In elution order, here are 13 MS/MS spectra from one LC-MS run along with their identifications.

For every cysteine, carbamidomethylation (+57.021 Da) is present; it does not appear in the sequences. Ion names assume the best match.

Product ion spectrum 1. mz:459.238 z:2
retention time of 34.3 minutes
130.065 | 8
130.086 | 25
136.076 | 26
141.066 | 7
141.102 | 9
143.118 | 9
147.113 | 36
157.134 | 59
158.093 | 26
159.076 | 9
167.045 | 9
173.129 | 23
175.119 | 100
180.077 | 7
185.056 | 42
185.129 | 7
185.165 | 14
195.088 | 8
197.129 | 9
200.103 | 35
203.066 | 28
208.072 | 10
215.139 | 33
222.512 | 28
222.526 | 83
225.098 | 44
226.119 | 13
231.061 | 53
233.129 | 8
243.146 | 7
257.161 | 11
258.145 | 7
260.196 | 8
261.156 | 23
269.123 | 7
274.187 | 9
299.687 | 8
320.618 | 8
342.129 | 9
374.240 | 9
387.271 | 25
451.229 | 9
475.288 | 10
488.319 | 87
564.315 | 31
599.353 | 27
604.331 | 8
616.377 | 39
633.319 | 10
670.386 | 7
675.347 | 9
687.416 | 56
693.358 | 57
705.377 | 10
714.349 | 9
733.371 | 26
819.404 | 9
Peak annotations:
  175.119 y1 +R
  274.187 y2 +V
  387.271 y3 +L
  488.319 y4 +T
  616.377 y5 +Q
  687.416 y6 +A
  231.061 b2 +DD
  158.093 y1-NH3
  257.161 y2-NH3
  599.353 y5-NH3
  299.687 y5-H2O 2+
  670.386 y6-NH3
  203.066 a2
Ranking:
1. DDAQTLVR: near certain
Calculated monoisotopic mass: 916.4614 Da
Neutral mass: 916.461 Da

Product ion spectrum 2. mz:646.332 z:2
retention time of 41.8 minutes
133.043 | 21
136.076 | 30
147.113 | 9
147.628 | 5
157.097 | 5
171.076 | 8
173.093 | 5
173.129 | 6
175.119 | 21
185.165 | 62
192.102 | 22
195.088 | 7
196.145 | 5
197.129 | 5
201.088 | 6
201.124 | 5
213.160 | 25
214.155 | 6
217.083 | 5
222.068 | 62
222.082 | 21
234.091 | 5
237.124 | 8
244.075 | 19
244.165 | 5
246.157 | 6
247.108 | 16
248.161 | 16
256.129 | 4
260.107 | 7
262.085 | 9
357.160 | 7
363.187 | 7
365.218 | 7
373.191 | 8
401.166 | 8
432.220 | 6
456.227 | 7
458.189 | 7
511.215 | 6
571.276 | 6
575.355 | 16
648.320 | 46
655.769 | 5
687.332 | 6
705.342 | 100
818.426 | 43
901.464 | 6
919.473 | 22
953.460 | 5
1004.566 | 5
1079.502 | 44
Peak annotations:
  147.113 y1 +K
  248.161 y2 +T
  363.187 y3 +D
  648.320 y6 +PST
  705.342 y7 +G
  818.426 y8 +I
  919.473 y9 +T
  1079.502 y10 +C
  213.160 b2 +IV
  373.191 b3 +C
  687.332 y7-H2O
  901.464 y9-H2O
  456.227 b4-H2O
  185.165 a2
  217.083 int TD
  234.091 int CT-CO
  244.075 int CT-H2O
  260.107 int VC
  262.085 int CT
  401.166 int PSTD
  133.043 imm. C(cam)
Ranking:
1. IVCTIGPSTDTK: near certain
Calculated monoisotopic mass: 1290.6490 Da
From protein: pyruvate kinase (KK1_036596, A0A151RHR7)
Neutral mass: 1290.649 Da

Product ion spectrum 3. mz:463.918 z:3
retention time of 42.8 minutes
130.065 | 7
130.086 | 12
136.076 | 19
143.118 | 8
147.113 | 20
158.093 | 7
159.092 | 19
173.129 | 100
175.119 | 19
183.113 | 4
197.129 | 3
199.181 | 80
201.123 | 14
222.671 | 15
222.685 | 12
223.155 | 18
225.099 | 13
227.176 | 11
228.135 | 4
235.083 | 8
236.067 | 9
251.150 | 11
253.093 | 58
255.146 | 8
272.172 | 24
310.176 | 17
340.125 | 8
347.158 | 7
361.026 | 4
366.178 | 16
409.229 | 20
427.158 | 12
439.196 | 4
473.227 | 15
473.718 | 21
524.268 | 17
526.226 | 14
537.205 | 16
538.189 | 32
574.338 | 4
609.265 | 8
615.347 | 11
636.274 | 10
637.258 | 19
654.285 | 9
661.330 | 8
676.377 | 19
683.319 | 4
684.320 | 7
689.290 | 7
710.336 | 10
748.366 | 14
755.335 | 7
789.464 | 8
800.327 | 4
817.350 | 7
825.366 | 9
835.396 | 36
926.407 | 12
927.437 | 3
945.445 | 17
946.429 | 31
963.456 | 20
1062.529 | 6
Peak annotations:
  147.113 y1 +K
  310.176 y2 +Y
  524.268 y4 +DV
  661.330 y5 +H
  748.366 y6 +S
  835.396 y7 +S
  963.456 y8 +Q
  1062.529 y9 +V
  227.176 b2 +LI
  130.086 y1-NH3
  945.445 y8-H2O
  946.429 y8-NH3
  473.227 y8-H2O 2+
  473.718 y8-NH3 2+
  199.181 a2
  340.125 int SHD
  427.158 int SSHD
  439.196 int SHDV
  136.076 imm. Y
Ranking:
1. LITVQSSHDVYK: near certain
Calculated monoisotopic mass: 1388.7300 Da
From protein: Serine/threonine-protein kinase HT1 (KK1_041338, A0A151R4M6)
Neutral mass: 1388.732 Da

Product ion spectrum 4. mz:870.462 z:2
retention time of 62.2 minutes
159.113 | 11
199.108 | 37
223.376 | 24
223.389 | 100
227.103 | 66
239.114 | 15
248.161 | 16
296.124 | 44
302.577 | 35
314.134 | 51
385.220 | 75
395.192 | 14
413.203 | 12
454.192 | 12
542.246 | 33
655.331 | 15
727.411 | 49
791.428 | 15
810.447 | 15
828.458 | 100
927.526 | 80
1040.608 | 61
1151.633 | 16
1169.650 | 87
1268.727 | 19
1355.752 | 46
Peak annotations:
  248.161 y2 +TK
  385.220 y3 +H
  727.411 y7
  828.458 y8 +T
  927.526 y9 +V
  1040.608 y10 +L
  1169.650 y11 +E
  1268.727 y12 +V
  1355.752 y13 +S
  791.428 y15 2+ +PE
  810.447 y8-H2O
  1151.633 y11-H2O
  454.192 b5-H2O
  199.108 int TP
  227.103 int PE
  239.114 int HT
  296.124 int PES-H2O
  314.134 int PES
  413.203 int PESV
  542.246 int PESVE
  655.331 int PESVEL
Ranking:
1. GTPESVELVTGATIHTK: near certain
Calculated monoisotopic mass: 1738.9101 Da
From protein: Cytochrome P450 97B2 (KK1_025378, A0A151SCY3)
Neutral mass: 1738.909 Da

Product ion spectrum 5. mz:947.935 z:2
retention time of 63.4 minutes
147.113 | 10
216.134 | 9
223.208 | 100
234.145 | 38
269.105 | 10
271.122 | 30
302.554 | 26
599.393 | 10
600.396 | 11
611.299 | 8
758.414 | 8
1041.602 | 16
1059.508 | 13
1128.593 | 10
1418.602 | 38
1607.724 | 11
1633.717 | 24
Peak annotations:
  147.113 y1 +K
  234.145 y2 +S
  1607.724 y14
  611.299 b5
  1059.508 b8 +YWV
  1418.602 b11 +EDD
  216.134 y2-H2O
  271.122 b2-NH3
Ranking:
1. MRPPEYWVEDDGSVSK: very likely
Calculated monoisotopic mass: 1893.8567 Da
From protein: diaminopimelate decarboxylase (KK1_010118, A0A151TUY1)
Neutral mass: 1893.855 Da

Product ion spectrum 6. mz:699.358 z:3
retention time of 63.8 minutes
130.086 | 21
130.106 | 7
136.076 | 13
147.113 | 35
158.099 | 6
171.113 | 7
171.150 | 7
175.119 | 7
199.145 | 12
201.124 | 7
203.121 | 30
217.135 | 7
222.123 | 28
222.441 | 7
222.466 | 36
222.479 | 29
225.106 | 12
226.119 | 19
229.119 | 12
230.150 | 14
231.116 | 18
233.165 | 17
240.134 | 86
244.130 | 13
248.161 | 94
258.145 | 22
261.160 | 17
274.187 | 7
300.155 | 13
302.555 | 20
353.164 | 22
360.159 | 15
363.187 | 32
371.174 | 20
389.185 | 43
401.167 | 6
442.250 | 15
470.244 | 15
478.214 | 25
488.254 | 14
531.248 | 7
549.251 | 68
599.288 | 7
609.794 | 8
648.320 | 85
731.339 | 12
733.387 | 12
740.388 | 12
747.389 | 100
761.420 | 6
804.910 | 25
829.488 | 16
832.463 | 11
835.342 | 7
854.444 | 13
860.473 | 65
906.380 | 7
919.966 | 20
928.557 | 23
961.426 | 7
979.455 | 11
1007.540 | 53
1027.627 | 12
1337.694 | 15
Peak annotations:
  147.113 y1 +K
  248.161 y2 +T
  363.187 y3 +D
  478.214 y4 +D
  549.251 y5 +A
  648.320 y6 +V
  747.389 y7 +V
  860.473 y8 +I
  1007.540 y9 +F
  1337.694 y12 +SDK
  740.388 y14 2+ +AA
  804.910 y15 2+ +E
  854.444 y16 2+ +V
  919.966 y17 2+ +M
  258.145 b2 +EK
  389.185 b3 +M
  488.254 b4 +V
  961.426 b9
  130.086 y1-NH3
  240.134 b2-H2O
  371.174 b3-H2O
  470.244 b4-H2O
  599.288 b5-H2O
  609.794 b11-H2O 2+
  230.150 a2
  171.113 int VA
  171.150 int VV-CO
  199.145 int VV
  201.124 int VE-CO
  203.121 int MV-CO
  229.119 int VE
  231.116 int MV
  233.165 int FI-CO
  244.130 int DK
  261.160 int FI
  300.155 int VEA
  360.159 int MVE
  401.167 int VADD
Ranking:
1. EKMVEAASDKFIVVADDTK: near certain
Calculated monoisotopic mass: 2095.0507 Da
From protein: ribose-5-phosphate isomerase (KK1_011088, A0A151TXP4)
Neutral mass: 2095.052 Da

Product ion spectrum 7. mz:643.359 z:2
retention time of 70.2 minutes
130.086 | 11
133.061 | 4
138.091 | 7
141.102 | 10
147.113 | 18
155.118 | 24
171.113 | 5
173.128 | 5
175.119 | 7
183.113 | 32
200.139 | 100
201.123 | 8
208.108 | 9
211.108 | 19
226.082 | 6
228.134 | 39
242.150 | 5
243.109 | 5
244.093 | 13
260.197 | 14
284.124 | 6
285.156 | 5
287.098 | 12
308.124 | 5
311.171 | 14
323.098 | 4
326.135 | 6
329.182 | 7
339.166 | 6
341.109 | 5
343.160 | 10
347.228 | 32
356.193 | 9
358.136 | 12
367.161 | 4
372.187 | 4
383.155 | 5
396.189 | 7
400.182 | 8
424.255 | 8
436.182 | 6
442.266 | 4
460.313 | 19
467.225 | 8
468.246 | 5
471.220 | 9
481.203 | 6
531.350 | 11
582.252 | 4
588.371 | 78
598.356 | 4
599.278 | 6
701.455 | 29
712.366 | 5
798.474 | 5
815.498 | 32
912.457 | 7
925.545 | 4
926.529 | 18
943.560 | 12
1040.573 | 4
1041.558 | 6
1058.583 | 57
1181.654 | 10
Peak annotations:
  147.113 y1 +K
  260.197 y2 +L
  347.228 y3 +S
  460.313 y4 +L
  531.350 y5 +A
  588.371 y6 +G
  701.455 y7 +I
  815.498 y8 +N
  943.560 y9 +Q
  1058.583 y10 +D
  228.134 b2 +NL
  343.160 b3 +D
  471.220 b4 +Q
  130.086 y1-NH3
  798.474 y8-NH3
  925.545 y9-H2O
  926.529 y9-NH3
  1040.573 y10-H2O
  1041.558 y10-NH3
  211.108 b2-NH3
  326.135 b3-NH3
  200.139 a2
  171.113 int IG
  173.128 int LS-CO
  183.113 int LS-H2O
  201.123 int LS
  242.150 int IGA
  243.109 int QN
  244.093 int DQ
  285.156 int NIG
  329.182 int GALS
  356.193 int QNI
  358.136 int DQN
Ranking:
1. NLDQNIGALSLK: near certain
Calculated monoisotopic mass: 1284.7038 Da
From protein: Auxin-induced protein PCNT115 family (KK1_011054, A0A151TXN4)
Neutral mass: 1284.703 Da

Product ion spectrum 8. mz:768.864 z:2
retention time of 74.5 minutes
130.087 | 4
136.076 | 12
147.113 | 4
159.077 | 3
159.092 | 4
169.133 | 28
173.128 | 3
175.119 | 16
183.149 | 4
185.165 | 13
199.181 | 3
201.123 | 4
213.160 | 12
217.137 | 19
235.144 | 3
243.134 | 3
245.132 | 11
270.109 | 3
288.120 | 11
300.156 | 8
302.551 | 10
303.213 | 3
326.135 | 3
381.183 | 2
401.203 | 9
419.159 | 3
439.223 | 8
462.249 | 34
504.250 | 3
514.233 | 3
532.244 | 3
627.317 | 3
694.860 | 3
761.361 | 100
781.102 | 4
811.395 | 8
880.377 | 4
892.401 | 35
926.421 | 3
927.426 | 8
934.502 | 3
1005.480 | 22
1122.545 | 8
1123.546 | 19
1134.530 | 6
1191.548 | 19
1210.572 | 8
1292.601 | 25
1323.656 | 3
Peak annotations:
  175.119 y1 +R
  462.249 y4 +GMV
  761.361 y7 +PSD
  381.183 y7 2+
  892.401 y8 +M
  1005.480 y9 +L
  1134.530 y10 +E
  1191.548 y11 +G
  1292.601 y12 +T
  245.132 b2 +LM
  532.244 b5 +TGE
  514.233 b5-H2O
  627.317 b6-H2O
  217.137 a2
  504.250 a5
  159.077 int TG
  243.134 int EL
  270.109 int TGE-H2O
  288.120 int TGE
  300.156 int GEL
  401.203 int TGEL
  419.159 int MTGE
Ranking:
1. LMTGELMPSDGMVR: near certain
Calculated monoisotopic mass: 1535.7146 Da
From protein: ABC transporter F family member 1 (KK1_022206, A0A151TND6)
Neutral mass: 1535.713 Da

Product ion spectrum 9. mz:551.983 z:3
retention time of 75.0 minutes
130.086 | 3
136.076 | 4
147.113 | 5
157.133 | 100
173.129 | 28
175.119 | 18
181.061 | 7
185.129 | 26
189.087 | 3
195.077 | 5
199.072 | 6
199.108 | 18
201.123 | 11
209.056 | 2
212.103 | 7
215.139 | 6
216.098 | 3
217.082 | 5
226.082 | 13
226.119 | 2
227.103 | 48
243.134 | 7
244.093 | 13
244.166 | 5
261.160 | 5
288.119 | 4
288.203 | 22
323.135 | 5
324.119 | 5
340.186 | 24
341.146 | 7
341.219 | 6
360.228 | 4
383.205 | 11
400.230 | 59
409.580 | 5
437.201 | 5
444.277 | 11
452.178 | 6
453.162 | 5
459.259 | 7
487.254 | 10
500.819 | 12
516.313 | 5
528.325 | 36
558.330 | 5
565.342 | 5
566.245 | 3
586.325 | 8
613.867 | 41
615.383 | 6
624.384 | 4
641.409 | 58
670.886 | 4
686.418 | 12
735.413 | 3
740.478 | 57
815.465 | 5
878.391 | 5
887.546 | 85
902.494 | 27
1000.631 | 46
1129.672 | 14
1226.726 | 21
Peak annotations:
  175.119 y1 +R
  400.230 y3 +PQ
  528.325 y4 +K
  641.409 y5 +L
  740.478 y6 +V
  887.546 y7 +F
  444.277 y7 2+
  1000.631 y8 +L
  500.819 y8 2+
  1129.672 y9 +E
  565.342 y9 2+
  1226.726 y10 +P
  613.867 y10 2+
  670.886 y11 2+ +N
  735.413 y12 2+ +E
  185.129 b2 +AI
  383.205 y3-NH3
  624.384 y5-NH3
  157.133 a2
  199.108 int PE-CO
  212.103 int NP
  215.139 int IE-CO
  216.098 int EN-CO
  226.082 int EN-H2O
  226.119 int PQ
  227.103 int PE
  243.134 int IE
  244.093 int EN
  261.160 int LF
  323.135 int ENP-H2O
  340.186 int PEL
  341.146 int ENP
  360.228 int LFV
  487.254 int PELF
  586.325 int PELFV
Ranking:
1. AIENPELFVLKPQR: near certain
Calculated monoisotopic mass: 1652.9250 Da
From protein: Glutathione synthetase (KK1_010506, A0A151TW22)
Neutral mass: 1652.927 Da

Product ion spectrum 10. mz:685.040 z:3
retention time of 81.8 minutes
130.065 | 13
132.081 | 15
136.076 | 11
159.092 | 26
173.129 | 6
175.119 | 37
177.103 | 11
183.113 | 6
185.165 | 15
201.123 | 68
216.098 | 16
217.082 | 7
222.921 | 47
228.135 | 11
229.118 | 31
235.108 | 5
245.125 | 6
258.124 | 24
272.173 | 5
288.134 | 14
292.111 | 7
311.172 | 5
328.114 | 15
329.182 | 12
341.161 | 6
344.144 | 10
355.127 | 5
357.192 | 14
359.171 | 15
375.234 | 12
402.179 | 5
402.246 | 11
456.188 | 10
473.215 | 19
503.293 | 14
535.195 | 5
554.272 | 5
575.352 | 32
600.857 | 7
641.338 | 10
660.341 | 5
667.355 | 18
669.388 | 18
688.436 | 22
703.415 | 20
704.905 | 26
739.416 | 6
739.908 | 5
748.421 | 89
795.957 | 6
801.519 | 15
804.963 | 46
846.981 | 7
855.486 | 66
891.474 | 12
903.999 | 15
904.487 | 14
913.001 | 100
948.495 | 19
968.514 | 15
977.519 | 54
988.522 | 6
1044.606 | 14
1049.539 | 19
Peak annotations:
  175.119 y1 +R
  375.234 y3 +LS
  575.352 y5 +SL
  688.436 y6 +I
  801.519 y7 +L
  1044.606 y9 +NE
  600.857 y10 2+ +R
  669.388 y11 2+ +H
  704.905 y12 2+ +A
  748.421 y13 2+ +S
  804.963 y14 2+ +L
  855.486 y15 2+ +T
  913.001 y16 2+ +D
  977.519 y17 2+ +E
  229.118 b2 +VE
  344.144 b3 +D
  245.125 y2-NH3
  739.416 y13-H2O 2+
  739.908 y13-NH3 2+
  795.957 y14-H2O 2+
  846.981 y15-NH3 2+
  903.999 y16-H2O 2+
  904.487 y16-NH3 2+
  968.514 y17-H2O 2+
  201.123 a2
  217.082 int DT
Ranking:
1. VEDTLSAHRNELISLLSR: near certain
Calculated monoisotopic mass: 2052.0964 Da
From protein: Sucrose synthase (KK1_027196, A0A151S836)
Neutral mass: 2052.098 Da

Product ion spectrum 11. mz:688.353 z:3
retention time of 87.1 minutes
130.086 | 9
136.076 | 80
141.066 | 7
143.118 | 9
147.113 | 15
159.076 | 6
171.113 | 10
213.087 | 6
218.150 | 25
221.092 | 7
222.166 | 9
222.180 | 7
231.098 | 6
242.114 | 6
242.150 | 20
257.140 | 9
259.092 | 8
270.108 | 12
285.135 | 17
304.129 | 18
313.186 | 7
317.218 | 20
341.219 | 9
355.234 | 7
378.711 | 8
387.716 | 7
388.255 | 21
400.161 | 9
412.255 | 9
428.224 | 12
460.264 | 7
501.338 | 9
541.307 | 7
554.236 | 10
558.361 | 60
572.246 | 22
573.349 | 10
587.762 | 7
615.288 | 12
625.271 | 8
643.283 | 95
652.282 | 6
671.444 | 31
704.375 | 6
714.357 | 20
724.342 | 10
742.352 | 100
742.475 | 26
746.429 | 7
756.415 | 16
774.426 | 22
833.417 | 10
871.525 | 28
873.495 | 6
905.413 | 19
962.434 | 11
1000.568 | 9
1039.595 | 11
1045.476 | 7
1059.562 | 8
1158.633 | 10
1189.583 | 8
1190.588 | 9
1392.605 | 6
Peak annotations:
  147.113 y1 +K
  218.150 y2 +A
  317.218 y3 +V
  388.255 y4 +A
  501.338 y5 +L
  558.361 y6 +G
  671.444 y7 +I
  742.475 y8 +A
  871.525 y9 +E
  1000.568 y10 +E
  1158.633 y12 +GT
  285.135 b2 +HF
  400.161 b3 +D
  572.246 b5 +TA
  643.283 b6 +A
  742.352 b7 +V
  905.413 b8 +Y
  962.434 b9 +G
  1392.605 b13
  130.086 y1-NH3
  554.236 b5-H2O
  625.271 b6-H2O
  724.342 b7-H2O
  1045.476 b10-H2O
  587.762 b11-H2O 2+
  652.282 b12-H2O 2+
  257.140 a2
  615.288 a6
  714.357 a7
  141.066 int GT-H2O
  143.118 int AV-CO
  159.076 int GT
  171.113 int AV
  213.087 int TE-H2O
  221.092 int YG
  231.098 int TE
  242.150 int AAV
  259.092 int EE
  341.219 int GLAV
  355.234 int AIGL
  136.076 imm. Y
Ranking:
1. HFDTAAVYGTEEAIGLAVAK: near certain
Calculated monoisotopic mass: 2062.0371 Da
From protein: NAD(P)H-dependent oxidoreductase 1 (KK1_027010, A0A151S8E5)
Neutral mass: 2062.037 Da

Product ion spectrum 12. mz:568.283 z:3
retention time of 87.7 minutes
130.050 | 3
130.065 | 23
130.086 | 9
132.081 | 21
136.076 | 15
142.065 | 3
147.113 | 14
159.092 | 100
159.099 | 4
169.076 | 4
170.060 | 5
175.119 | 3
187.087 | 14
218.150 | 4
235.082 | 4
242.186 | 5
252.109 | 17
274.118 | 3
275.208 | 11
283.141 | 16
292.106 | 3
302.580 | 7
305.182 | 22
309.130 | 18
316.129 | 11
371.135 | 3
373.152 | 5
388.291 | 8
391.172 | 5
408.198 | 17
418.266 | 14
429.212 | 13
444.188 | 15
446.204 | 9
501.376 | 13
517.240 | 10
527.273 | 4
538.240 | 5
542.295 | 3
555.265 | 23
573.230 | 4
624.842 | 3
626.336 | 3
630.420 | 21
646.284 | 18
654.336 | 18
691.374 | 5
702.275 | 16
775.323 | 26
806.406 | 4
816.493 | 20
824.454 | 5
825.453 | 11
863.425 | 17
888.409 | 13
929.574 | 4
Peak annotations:
  147.113 y1 +K
  218.150 y2 +A
  305.182 y3 +S
  418.266 y4 +I
  691.374 y6 +SW
  806.406 y7 +D
  863.425 y8 +G
  252.109 b2 +NH
  309.130 b3 +G
  408.198 b4 +V
  555.265 b5 +F
  654.336 b6 +V
  130.086 y1-NH3
  235.082 b2-NH3
  292.106 b3-NH3
  391.172 b4-NH3
  538.240 b5-NH3
  527.273 a5
  274.118 int SW
  159.092 imm. W
Ranking:
1. NHGVFVWGDSWISAK: near certain
Calculated monoisotopic mass: 1701.8263 Da
From protein: Probable bifunctional methylthioribulose-1-phosphate dehydratase/enolase-phosphatase E1 (KK1_014275, A0A151SVM5)
Neutral mass: 1701.827 Da

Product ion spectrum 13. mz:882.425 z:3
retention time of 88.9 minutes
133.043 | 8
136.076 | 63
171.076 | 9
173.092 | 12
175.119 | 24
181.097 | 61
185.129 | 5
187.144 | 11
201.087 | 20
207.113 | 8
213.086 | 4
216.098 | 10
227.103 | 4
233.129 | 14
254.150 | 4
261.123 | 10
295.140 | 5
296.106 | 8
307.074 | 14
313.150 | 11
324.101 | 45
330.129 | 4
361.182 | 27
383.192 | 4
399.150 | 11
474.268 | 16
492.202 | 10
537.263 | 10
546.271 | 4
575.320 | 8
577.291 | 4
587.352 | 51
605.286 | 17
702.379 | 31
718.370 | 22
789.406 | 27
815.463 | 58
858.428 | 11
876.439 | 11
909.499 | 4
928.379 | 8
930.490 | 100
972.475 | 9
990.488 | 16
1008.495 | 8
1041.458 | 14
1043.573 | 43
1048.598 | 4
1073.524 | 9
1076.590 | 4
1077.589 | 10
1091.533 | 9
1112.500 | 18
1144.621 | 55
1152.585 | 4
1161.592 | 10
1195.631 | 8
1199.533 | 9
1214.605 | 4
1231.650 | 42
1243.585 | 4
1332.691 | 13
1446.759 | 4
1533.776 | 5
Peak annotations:
  175.119 y1 +R
  361.182 y3 +GE
  181.097 y3 2+
  474.268 y4 +I
  587.352 y5 +L
  702.379 y6 +D
  815.463 y7 +L
  930.490 y8 +D
  1043.573 y9 +I
  1144.621 y10 +T
  1231.650 y11 +S
  1332.691 y12 +T
  1533.776 y14 +SN
  1161.592 y21 2+
  324.101 b2 +YC
  928.379 b7
  1041.458 b8 +L
  1112.500 b9 +A
  1199.533 b10 +S
  1152.585 y21-H2O 2+
  399.150 b6-H2O 2+
  296.106 a2
  185.129 int LA
  216.098 int NT
  492.202 int CPPH
  605.286 int PPHCI
  718.370 int PPHCIL
  133.043 imm. C(cam)
  136.076 imm. Y
Ranking:
1. YCPPHCILASNTSTIDLDLIGER: near certain
Calculated monoisotopic mass: 2644.2625 Da
From protein: Glyoxysomal fatty acid beta-oxidation multifunctional protein MFP-a (KK1_004404, A0A151STI5)
Neutral mass: 2644.253 Da

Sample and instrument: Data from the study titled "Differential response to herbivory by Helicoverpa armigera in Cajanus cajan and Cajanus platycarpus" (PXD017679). The biological material was derived from Cajanus cajan. Experimental condition: material: leaf. The digest was prepared with trypsin. Instrument used: Q Exactive HF.